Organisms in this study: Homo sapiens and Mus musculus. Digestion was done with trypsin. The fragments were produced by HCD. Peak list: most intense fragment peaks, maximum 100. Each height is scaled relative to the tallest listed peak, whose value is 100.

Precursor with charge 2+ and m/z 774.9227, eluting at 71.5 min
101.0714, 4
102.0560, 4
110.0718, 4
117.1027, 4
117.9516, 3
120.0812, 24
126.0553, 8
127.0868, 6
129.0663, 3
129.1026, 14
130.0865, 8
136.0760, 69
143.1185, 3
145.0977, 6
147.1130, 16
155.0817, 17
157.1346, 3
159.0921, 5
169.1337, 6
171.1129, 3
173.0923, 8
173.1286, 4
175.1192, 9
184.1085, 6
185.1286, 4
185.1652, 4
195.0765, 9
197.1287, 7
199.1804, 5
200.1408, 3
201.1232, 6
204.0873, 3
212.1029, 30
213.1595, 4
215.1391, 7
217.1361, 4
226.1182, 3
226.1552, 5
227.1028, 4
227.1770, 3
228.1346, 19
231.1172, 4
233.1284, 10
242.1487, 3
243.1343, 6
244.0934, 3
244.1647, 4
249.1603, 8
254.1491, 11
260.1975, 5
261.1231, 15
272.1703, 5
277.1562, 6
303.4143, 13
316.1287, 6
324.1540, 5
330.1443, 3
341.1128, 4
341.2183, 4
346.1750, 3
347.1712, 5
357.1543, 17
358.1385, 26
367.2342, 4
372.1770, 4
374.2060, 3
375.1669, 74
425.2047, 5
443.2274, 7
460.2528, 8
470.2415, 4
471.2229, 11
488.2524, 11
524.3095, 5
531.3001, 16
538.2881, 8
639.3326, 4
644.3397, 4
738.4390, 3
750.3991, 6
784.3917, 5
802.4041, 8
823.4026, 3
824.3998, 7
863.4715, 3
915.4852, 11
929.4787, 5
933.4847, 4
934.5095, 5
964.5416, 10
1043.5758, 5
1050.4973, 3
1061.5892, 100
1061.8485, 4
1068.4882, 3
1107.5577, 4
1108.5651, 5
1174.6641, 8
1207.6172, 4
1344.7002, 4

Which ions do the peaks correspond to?
y1 147.1130, y2 260.1975, y4 524.3095, y6 738.4390, y8 964.5416, y9 1061.5892, y9^2 531.3001, y10 1174.6641, b2 212.1029, b3 375.1669, b4 488.2524, y1-H2O 129.1026, y1-NH3 130.0865, y9-H2O 1043.5758, b2-NH3 195.0765, b3-H2O 357.1543, b3-NH3 358.1385, b4-H2O 470.2415, b4-NH3 471.2229, b10-H2O 1108.5651, a2 184.1085, a3 347.1712, a4 460.2528, internal TI-H2O 197.1287, internal TI 215.1391, internal PE 227.1028, internal PY-CO 233.1284, internal YL-CO 249.1603, internal PY 261.1231, internal YL 277.1562, internal PPE 324.1540, internal PYL 374.2060, internal PPET 425.2047, internal PPETI 538.2881, internal PPETIT 639.3326, imm. E 102.0560, imm. Y 136.0760

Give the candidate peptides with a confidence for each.
NPYLPPETITYLK
Est. probability: 99%